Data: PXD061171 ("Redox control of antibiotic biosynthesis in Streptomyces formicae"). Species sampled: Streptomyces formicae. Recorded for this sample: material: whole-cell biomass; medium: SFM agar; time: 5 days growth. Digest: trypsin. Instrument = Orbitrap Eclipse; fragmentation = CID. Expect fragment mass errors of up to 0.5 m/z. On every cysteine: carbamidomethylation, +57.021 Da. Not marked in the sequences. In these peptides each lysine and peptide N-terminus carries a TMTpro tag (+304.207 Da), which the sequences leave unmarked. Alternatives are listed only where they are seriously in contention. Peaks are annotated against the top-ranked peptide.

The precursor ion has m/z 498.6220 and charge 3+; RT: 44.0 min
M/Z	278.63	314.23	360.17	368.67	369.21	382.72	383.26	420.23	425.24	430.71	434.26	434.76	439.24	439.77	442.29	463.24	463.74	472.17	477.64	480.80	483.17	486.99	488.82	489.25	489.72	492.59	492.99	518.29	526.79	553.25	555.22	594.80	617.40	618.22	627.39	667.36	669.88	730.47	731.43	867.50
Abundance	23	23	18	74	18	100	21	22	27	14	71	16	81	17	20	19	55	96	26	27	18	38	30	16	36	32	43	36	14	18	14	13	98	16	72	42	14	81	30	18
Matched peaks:
| m/z | ion |
|---|---|
| 278.63 | b2++ |
| 314.23 | b3++ |
| 382.72 | b4++ |
| 425.24 | y7-H2O++ |
| 434.26 | y7++ |
| 439.24 | b5++ |
| 442.29 | b1 |
| 488.82 | b6++ |
| 492.99 | precursor-H2O+++ |
| 518.29 | y4 |
| 526.79 | y9++ |
| 553.25 | b7++ |
| 594.80 | b8-H2O++ |
| 617.40 | y5 |
| 618.22 | y5 iso1 |
| 627.39 | b3 |
| 730.47 | y6 |
| 731.43 | y6 iso1 |
| 867.50 | y7 |
First choice: HNAHLVETLR [very high]
Modifications: only the fixed ones
Calculated mass: 1492.8435 Da
Precursor error: +0.4 ppm
Share of listed intensity explained: 56%
Bonds covered: 7 of 9
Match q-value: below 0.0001
Protein: Putative DNA-binding protein (KY5_7737, A0A291QMU8)
Position in protein: 477-486
Species: Streptomyces formicae
Observed mass: 1492.844 Da